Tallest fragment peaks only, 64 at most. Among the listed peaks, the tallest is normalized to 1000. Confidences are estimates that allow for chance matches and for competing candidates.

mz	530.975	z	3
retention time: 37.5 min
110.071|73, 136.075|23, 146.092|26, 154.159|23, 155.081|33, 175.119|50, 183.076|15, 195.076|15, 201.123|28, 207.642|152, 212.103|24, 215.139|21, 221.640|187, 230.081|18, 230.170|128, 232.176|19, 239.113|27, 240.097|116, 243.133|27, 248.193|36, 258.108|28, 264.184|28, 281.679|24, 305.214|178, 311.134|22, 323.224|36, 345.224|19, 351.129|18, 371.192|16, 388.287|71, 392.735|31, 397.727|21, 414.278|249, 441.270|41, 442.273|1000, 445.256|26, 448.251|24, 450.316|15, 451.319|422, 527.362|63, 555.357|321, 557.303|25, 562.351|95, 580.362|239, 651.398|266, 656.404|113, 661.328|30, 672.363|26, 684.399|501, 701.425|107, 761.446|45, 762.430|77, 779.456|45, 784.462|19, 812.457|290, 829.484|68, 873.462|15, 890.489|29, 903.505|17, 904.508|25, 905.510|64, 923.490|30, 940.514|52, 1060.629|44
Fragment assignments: y1 = 451.319, y2 = 580.362, y3 = 651.398, y4 = 779.456, b1 = 442.273, b1++ = 221.640, b2 = 555.357, b3 = 684.399, b4 = 812.457, b5 = 940.514, y2-H2O = 562.351, y2-H2O++ = 281.679, y4-H2O = 761.446, y4-NH3 = 762.430, y5-NH3 = 890.489, y5-H2O++ = 445.256, b4-H2O++ = 397.727, b5-NH3 = 923.490, a1 = 414.278, a2 = 527.362, a3 = 656.404, a4 = 784.462, internal LE-CO = 215.139, internal EQ-H2O = 240.097, internal LE = 243.133, internal EQ = 258.108, internal LEQ = 371.192, imm(H) = 110.071, tag ion = 305.214
ID: [+304.2071]-HLEQQAEK[+304.2071] [firm]
Chemical formula: C57[13C]14H117N15[15N]4O21; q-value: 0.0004; Protein: GRB10-interacting GYF protein 2 (Gigyf2, Q6Y7W8); Protein positions: 491-498; Organism: Mus musculus; Precursor neutral mass: 1589.903 Da; Order not fixed by the main ion series: none

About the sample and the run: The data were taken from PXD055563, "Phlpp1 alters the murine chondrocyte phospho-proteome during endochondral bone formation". Biological source: Mus musculus. Proteins were subjected to digestion with trypsin. Acquired on Orbitrap Fusion Lumos.